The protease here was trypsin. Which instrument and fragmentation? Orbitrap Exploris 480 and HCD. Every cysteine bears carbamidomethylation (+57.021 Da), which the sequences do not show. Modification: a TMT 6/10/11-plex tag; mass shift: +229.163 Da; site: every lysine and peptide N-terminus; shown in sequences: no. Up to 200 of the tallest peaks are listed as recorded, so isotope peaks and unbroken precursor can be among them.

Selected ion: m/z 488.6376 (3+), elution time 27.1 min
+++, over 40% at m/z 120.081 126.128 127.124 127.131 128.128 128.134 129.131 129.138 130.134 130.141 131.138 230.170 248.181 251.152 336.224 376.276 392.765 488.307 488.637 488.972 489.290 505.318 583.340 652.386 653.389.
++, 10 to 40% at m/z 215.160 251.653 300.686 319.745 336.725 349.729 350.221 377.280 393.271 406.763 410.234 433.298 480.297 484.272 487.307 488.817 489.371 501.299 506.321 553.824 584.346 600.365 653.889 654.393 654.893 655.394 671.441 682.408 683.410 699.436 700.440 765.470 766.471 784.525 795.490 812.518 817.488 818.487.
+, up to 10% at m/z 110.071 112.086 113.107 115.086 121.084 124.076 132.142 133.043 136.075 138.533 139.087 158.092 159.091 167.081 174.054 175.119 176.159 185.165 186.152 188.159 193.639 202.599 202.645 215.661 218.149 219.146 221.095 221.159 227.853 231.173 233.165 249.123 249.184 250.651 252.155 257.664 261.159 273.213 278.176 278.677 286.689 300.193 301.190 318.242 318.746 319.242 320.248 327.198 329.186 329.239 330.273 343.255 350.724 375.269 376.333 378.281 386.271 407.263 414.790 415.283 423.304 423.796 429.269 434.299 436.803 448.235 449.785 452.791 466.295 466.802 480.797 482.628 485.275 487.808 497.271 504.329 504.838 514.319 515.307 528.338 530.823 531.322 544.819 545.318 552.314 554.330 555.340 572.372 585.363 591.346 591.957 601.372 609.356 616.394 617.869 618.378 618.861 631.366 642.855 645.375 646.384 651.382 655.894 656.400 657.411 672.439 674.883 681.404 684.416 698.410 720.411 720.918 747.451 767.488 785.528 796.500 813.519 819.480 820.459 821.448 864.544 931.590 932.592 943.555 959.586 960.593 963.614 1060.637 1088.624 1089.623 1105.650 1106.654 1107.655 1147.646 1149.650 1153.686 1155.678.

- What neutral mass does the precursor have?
  Neutral mass: 1462.891 Da; formula: (m/z − 1.00728) × 3.

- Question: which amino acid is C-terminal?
  Lysine [K].

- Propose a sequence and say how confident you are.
  RDVVLFEK 99%

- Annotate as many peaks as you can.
  - R-NH3 immonium, 112.09
- F immonium, 120.08
- F immonium isotope, 121.08
- reporter, 126.13
- reporter, 127.12
- reporter, 127.13
- reporter, 128.13
- reporter, 128.13
- reporter, 129.13
- reporter, 129.14
- reporter, 130.13
- reporter, 130.14
- reporter, 131.14
- reporter isotope, 132.14
- b_1++, 193.64
- tag ion, 230.17
- tag ion isotope, 231.17
- internal LF-CO, 233.17
- b_2++, 251.15
- b_2++ isotope, 251.65
- b_2++ 2nd isotope, 252.16
- internal LF, 261.16
- b_3++, 300.69
- b_3++ isotope, 301.19
- b_4++, 350.22
- b_4++ isotope, 350.72
- y_1, 376.28
- y_1 isotope, 377.28
- y_1 2nd isotope, 378.28
- b_1, 386.27
- b_5++, 406.76
- b_5++ isotope, 407.26
- b_6++, 480.30
- b_6++ isotope, 480.80
- b_2-NH3, 484.27
- b_2-NH3 isotope, 485.28
- y_2-H2O, 487.31
- precursor+++, 488.64
- precursor+++ isotope, 488.97
- b_2, 501.30
- y_2, 505.32
- y_2 isotope, 506.32
- b_7++, 544.82
- b_7++ isotope, 545.32
- a_3, 572.37
- b_3-NH3, 583.34
- b_3-NH3 isotope, 584.35
- b_3, 600.37
- b_3 isotope, 601.37
- y_3, 652.39
- y_3 isotope, 653.39
- y_3 2nd isotope, 654.39
- a_4, 671.44
- a_4 isotope, 672.44
- b_4-NH3, 682.41
- b_4-NH3 isotope, 683.41
- b_4-NH3 2nd isotope, 684.42
- b_4, 699.44
- b_4 isotope, 700.44
- y_4, 765.47
- y_4 isotope, 766.47
- a_5, 784.53
- a_5 isotope, 785.53
- b_5-NH3, 795.49
- b_5-NH3 isotope, 796.50
- b_5, 812.52
- b_5 isotope, 813.52
- y_5, 864.54
- a_6, 931.59
- a_6 isotope, 932.59
- b_6, 959.59
- b_6 isotope, 960.59
- y_6, 963.61
- a_7, 1060.64
- b_7, 1088.62
- b_7 isotope, 1089.62

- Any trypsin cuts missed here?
  1 found, after R1.